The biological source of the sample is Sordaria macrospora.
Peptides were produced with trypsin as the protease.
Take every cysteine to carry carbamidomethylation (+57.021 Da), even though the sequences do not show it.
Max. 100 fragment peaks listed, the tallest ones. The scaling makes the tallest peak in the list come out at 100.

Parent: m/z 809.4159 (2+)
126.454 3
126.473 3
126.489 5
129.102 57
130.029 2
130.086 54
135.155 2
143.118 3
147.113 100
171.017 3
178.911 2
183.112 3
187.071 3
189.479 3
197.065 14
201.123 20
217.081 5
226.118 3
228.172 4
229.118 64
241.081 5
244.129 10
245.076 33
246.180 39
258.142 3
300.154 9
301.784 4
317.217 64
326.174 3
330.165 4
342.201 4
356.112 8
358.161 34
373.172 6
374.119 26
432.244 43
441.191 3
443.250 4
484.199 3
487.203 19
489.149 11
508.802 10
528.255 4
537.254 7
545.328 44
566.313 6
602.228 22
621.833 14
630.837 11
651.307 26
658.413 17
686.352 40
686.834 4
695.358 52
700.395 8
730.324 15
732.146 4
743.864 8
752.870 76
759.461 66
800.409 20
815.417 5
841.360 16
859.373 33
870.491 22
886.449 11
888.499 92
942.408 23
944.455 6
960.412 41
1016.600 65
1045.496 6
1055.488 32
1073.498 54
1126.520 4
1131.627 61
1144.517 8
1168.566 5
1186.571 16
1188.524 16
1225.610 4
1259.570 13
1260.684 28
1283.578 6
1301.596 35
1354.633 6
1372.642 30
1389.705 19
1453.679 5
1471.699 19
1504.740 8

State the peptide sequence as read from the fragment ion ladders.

The precursor ion (m/z 809.4159, charge 2+) has a neutral mass of 1616.817 Da.

y ions: C-terminus first, starting mass water plus a proton (19.018):
y1 147.113: +128.095 = K
y2 246.180: +99.067 = V
y3 317.217: +71.037 = A
y4 432.244: +115.027 = D
y5 545.328: +113.084 = L/I
y6 658.413: +113.085 = L/I
y7 759.461: +101.048 = T
y8 888.499: +129.038 = E
y9 1016.600: +128.101 = K
y10 1131.627: +115.027 = D
y12 1389.705: +258.078 = perhaps E + E
y13 1504.740: +115.035 = D
What remains between the final y ion and the whole peptide (MH+)? 113.08 = L/I

Start at 1.007 (a proton) and follow the b series from the N-terminus:
b2 229.118: +228.111 = a gap that may be D + L/I, or E + V, or M + P (this step gives no order)
b3 358.161: +129.043 = E
b4 487.203: +129.042 = E
b5 602.228: +115.025 = D
b6 730.324: +128.096 = K
b7 859.373: +129.049 = E
b8 960.412: +101.039 = T
b9 1073.498: +113.086 = L/I
b10 1186.571: +113.073 = L/I
b11 1301.596: +115.025 = D
b12 1372.642: +71.046 = A
b13 1471.699: +99.057 = V
What remains between the final b ion and the whole peptide (MH+, less water)? 128.11 = K

Matched peptide: IDEEDKETILDAVK. Calculated mass: 1616.814 Da. These steps cannot tell L from I.

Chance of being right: 0.99
Marked peaks:
mz,ion
147.113,y1 +K
246.180,y2 +V
317.217,y3 +A
432.244,y4 +D
545.328,y5 +L
658.413,y6 +I
759.461,y7 +T
888.499,y8 +E
1016.600,y9 +K
508.802,y9^2
1131.627,y10 +D
566.313,y10^2
630.837,y11^2 +E
1389.705,y12 +E
695.358,y12^2
1504.740,y13 +D
752.870,y13^2
229.118,b2 +ID
358.161,b3 +E
487.203,b4 +E
602.228,b5 +D
730.324,b6 +K
859.373,b7 +E
960.412,b8 +T
1073.498,b9 +I
537.254,b9^2
1186.571,b10 +L
1301.596,b11 +D
651.307,b11^2
1372.642,b12 +A
686.834,b12^2
1471.699,b13 +V
129.102,y1-H2O
130.086,y1-NH3
228.172,y2-H2O
870.491,y8-H2O
621.833,y11-H2O^2
686.352,y12-H2O^2
743.864,y13-H2O^2
841.360,b7-H2O
942.408,b8-H2O
1055.488,b9-H2O
528.255,b9-H2O^2
1168.566,b10-H2O
1354.633,b12-H2O
201.123,a2
330.165,a3
1045.496,a9
800.409,precursor-H2O^2
187.071,internal DA
217.081,internal DE-CO
244.129,internal DK
245.076,internal DE
300.154,internal LDA
342.201,internal ILD
373.172,internal EDK
374.119,internal DEE
443.250,internal TILD
489.149,internal DEED